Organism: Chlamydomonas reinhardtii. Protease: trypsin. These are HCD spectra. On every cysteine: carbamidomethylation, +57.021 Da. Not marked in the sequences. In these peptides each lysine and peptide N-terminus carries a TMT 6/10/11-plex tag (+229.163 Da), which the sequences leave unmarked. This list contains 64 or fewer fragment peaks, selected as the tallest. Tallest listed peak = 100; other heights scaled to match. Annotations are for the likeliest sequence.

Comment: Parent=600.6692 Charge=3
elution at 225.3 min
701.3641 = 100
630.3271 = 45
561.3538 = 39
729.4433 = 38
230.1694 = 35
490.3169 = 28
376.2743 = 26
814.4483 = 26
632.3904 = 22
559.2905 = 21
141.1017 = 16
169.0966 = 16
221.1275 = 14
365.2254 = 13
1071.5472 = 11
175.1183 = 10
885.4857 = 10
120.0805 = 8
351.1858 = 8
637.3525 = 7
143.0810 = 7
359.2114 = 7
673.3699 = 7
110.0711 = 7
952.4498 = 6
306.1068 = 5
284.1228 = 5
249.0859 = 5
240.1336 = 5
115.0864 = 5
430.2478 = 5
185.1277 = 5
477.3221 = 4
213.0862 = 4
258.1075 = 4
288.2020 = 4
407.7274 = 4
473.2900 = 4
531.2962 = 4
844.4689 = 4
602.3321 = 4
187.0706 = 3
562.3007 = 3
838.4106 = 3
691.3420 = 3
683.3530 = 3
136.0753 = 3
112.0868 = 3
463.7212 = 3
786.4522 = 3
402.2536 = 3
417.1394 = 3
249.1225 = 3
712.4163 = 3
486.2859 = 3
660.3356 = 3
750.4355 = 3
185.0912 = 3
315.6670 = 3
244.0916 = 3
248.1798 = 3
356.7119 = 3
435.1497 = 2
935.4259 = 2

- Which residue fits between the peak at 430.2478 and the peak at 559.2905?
  gap=129.0427; residue=glutamate (E); residue mass=129.0426

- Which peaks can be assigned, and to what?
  {"int. AA-CO": 115.09, "int. PA-CO": 141.10, "int. AA": 143.08, "int. PA": 169.10, "int. DP-CO": 185.09, "int. AL": 185.13, "int. AD": 187.07, "int. DP": 213.09, "intact tag": 230.17, "int. PAA": 240.13, "int. AAD": 258.11, "int. ADP": 284.12, "y5-NH3++": 356.71, "b1": 359.21, "y5++": 365.23, "y1": 376.27, "a2": 402.25, "b2": 430.25, "y2-NH3": 473.29, "y2": 490.32, "a3": 531.30, "b3": 559.29, "y3": 561.35, "a4": 602.33, "b4": 630.33, "y4": 632.39, "a5": 673.37, "b5-H2O": 683.35, "b5": 701.36, "y5-NH3": 712.42, "y5": 729.44, "a6": 786.45, "b6": 814.45, "y6": 844.47, "b7": 885.49, "b9": 1071.55}

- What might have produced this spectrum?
  EAEAALAADPAANK [0.99]

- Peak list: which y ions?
  y1, y2, y3, y4, y5 and y6.

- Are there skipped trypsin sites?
  No, none.

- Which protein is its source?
  Aspartate aminotransferase (CHLRE_09g387726v5, A8J129), residues 75 to 88.

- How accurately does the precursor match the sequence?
  From the calculated m/z, 600.6683, an error of +1.5 ppm follows.